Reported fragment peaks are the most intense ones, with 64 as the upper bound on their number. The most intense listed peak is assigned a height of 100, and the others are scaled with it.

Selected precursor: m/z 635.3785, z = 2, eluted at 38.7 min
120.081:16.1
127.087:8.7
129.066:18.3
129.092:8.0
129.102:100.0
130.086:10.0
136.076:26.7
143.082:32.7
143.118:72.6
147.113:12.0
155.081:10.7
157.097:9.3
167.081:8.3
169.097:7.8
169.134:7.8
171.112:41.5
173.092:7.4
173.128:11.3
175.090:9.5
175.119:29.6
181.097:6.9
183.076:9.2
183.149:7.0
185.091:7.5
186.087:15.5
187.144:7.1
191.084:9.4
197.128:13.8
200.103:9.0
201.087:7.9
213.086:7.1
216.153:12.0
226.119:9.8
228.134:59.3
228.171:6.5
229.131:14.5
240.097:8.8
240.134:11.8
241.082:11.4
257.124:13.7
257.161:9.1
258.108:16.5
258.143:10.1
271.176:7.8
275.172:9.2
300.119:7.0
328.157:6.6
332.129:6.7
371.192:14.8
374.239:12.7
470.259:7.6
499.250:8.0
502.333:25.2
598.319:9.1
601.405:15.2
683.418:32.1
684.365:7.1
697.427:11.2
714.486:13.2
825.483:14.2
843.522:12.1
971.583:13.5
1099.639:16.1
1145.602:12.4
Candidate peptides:
1. AVGAGAELVKVQK (confidence 0.99)
Elemental formula: C56H100N16O17
Error: -2.2 ppm
Matched intensity: 51%
Residues the ladder does not order: A1-V2, G5-A6
Fragment matches: 129.10 (y1-H2O), 143.12 (a2), 228.13 (b3), 171.11 (b2), 502.33 (y4), 258.11 (int. GAE), 1099.64 (y11), 186.09 (int. GAG), 601.41 (y5), 371.19 (int. GAEL), 257.12 (int. GAGA), 971.58 (y9), 714.49 (y6), 374.24 (y3), 843.52 (y7), 147.11 (y1), 258.14 (y2-NH3), 130.09 (y1-NH3), 275.17 (y2), 257.16 (y2-H2O), 200.10 (int. AGA), 240.10 (int. GAE-H2O)

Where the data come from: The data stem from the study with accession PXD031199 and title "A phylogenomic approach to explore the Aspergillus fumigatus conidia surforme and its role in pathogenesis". Conditions of this sample: material: conidial surface peptides (trypsin shaving); medium: potato dextrose agar. Digestion: trypsin. Acquisition instrument: Q Exactive HF.